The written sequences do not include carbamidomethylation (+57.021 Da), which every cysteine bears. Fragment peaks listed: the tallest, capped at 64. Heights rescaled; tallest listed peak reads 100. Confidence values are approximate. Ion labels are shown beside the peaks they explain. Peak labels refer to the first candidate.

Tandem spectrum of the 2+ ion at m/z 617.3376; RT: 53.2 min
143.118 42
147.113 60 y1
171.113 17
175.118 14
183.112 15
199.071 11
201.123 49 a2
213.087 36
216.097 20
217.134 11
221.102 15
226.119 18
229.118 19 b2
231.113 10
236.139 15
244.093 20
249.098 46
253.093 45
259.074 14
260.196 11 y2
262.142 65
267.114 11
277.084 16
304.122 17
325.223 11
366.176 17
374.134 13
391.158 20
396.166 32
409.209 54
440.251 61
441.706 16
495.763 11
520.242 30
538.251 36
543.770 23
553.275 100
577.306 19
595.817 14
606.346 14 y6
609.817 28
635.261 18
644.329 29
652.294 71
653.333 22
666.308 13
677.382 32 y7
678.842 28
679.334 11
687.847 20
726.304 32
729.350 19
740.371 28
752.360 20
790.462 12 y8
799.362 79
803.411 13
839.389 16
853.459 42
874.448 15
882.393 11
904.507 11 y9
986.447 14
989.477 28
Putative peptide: DLTNLASSTALK
Match confidence: probable
Error: -0.5 ppm | Share of listed intensity explained: 12% | Cleavages seen: 7 of 11 | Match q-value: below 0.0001 | Source protein: Laminin subunit alpha-5 (LAMA5, A0A3Q1MA79) | Species: Bos taurus | Stretches of unproven order: D1-L2, S7-A10

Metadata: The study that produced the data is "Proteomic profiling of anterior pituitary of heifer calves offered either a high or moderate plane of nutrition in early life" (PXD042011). Sample from Bos taurus. Sample details: material: anterior pituitary; treatment: high plane of nutrition; time: 21 weeks of age. Proteolysis: trypsin. Setup: Q Exactive HF, HCD.